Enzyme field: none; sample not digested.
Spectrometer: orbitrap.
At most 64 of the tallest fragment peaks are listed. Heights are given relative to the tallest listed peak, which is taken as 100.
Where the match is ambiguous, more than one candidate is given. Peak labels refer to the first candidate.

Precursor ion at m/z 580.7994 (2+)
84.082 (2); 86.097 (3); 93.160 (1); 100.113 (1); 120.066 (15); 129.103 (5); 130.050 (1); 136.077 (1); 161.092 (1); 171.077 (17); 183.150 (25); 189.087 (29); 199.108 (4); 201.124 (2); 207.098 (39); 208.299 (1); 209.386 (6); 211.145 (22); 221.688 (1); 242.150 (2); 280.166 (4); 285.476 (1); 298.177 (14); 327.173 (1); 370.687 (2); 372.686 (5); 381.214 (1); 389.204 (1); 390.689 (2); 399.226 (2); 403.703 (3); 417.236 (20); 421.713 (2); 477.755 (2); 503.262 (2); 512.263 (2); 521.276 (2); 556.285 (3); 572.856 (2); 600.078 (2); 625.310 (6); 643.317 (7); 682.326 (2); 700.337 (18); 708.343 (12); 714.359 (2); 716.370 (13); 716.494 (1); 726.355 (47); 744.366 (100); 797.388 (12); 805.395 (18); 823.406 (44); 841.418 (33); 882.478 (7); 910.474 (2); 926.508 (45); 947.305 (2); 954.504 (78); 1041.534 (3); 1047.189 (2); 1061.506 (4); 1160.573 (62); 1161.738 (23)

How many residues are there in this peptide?
Length: 11 residues.

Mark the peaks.
| m/z | ion |
|---|---|
| 86.10 | imm(L/I) |
| 120.07 | y1 |
| 183.15 | internal PI-CO |
| 189.09 | y2-H2O |
| 199.11 | b2 |
| 201.12 | internal IS |
| 207.10 | y2 |
| 211.15 | internal PI |
| 280.17 | internal PIS-H2O |
| 298.18 | internal PIS |
| 372.69 | b7 2+ |
| 399.23 | y4-H2O |
| 417.24 | y4 |
| 477.76 | b9 2+ |
| 512.26 | b10-H2O 2+ |
| 521.28 | b10 2+ |
| 556.29 | b5 |
| 625.31 | b6-H2O |
| 643.32 | b6 |
| 716.37 | a7 |
| 726.36 | b7-H2O |
| 744.37 | b7 |
| 823.41 | b8-H2O |
| 841.42 | b8 |
| 926.51 | a9 |
| 954.50 | b9 |
| 1041.53 | b10 |

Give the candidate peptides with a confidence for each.
TPRSNSTPIST (prob. 0.99)

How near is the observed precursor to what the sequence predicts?
Calculated m/z 580.7989 implies an error of +0.8 ppm.

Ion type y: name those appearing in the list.
y1, y2 and y4.

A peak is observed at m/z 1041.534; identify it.
Peak m/z 1041.534 -> b10: the first 10 residues (TPRSNSTPIS), charge 1+.